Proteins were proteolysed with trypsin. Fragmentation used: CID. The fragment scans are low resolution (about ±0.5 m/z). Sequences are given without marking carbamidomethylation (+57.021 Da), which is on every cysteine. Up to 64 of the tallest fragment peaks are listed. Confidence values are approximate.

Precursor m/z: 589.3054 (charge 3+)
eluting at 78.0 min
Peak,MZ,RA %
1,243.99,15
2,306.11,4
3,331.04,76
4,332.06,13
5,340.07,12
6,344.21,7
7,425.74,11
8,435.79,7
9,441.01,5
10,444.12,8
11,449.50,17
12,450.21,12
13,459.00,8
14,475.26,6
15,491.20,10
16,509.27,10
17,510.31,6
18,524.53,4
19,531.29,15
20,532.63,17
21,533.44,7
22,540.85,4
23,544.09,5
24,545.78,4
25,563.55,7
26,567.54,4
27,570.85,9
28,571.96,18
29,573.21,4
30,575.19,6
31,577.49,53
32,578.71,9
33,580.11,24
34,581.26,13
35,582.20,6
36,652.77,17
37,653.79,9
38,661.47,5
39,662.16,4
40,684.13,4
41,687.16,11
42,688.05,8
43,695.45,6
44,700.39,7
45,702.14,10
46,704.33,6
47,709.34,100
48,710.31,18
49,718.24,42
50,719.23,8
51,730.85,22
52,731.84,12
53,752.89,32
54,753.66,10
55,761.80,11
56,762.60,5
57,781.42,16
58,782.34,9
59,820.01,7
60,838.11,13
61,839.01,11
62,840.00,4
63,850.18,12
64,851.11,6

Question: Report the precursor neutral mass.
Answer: 1764.894 Da, where the mass equals 3 times (m/z − 1.00728).

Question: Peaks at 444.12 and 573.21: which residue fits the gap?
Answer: Gap: 129.09 | Match: glutamate (E) | Residue mass: 129.04

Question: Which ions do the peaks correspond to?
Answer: 243.99 is y2 +PK; 331.04 is y3 +S; 444.12 is y4 +L; 573.21 is y5 +E; 687.16 is y6 +N; 850.18 is y7 +Y; 425.74 is y7++; 475.26 is y8++ +V; 532.63 is y9++ +D; 730.85 is y13++; 781.42 is y14++ +T; 306.11 is b3 +GFT; 702.14 is b7; 718.24 is b13++; 761.80 is b14++ +S; 531.29 is b10-H2O++; 652.77 is b12-H2O++; 709.34 is b13-H2O++; 752.89 is b14-H2O++; 851.11 is y7 isotope

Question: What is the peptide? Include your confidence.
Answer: GFTPSLVDVYNELSPK
How sure: confident

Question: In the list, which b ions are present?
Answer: b3, b7, b13 and b14.

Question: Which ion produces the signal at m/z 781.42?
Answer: The ion y14++ gives the peak at m/z 781.42; it corresponds to the last 14 residues (TPSLVDVYNELSPK), charge 2+.

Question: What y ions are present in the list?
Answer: y2, y3, y4, y5, y6, y7, y8, y9, y13 and y14.